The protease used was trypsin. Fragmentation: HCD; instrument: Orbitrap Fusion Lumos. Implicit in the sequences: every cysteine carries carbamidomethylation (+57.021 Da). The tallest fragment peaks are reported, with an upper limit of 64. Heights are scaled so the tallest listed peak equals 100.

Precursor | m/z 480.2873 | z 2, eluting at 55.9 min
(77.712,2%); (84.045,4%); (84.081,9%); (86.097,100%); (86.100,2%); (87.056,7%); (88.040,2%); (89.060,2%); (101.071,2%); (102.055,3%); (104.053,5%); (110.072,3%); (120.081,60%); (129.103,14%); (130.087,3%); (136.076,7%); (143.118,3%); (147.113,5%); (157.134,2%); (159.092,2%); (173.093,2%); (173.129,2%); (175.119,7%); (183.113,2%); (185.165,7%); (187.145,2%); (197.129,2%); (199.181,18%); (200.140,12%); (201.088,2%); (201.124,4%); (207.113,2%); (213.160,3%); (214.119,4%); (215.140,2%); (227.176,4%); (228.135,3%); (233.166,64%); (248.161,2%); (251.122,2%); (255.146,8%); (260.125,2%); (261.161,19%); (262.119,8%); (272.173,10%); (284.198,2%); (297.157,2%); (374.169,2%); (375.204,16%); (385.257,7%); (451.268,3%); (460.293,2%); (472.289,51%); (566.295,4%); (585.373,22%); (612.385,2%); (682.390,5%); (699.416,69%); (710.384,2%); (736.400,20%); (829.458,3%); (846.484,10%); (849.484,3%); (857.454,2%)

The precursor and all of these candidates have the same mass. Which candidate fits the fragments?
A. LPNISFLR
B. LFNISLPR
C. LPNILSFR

B

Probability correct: 98%
Annotation: 175.119 -> y(1), 272.173 -> y(2), 385.257 -> y(3), 472.289 -> y(4), 585.373 -> y(5), 699.416 -> y(6), 846.484 -> y(7), 261.161 -> b(2), 375.204 -> b(3), 255.146 -> y(2)-NH3, 228.135 -> y(4)-NH3^2, 682.390 -> y(6)-NH3, 829.458 -> y(7)-NH3, 233.166 -> a(2), 173.129 -> int IS-CO, 183.113 -> int IS-H2O, 201.124 -> int IS, 262.119 -> int FN, 86.097 -> Imm-L/I, 87.056 -> Imm-N, 120.081 -> Imm-F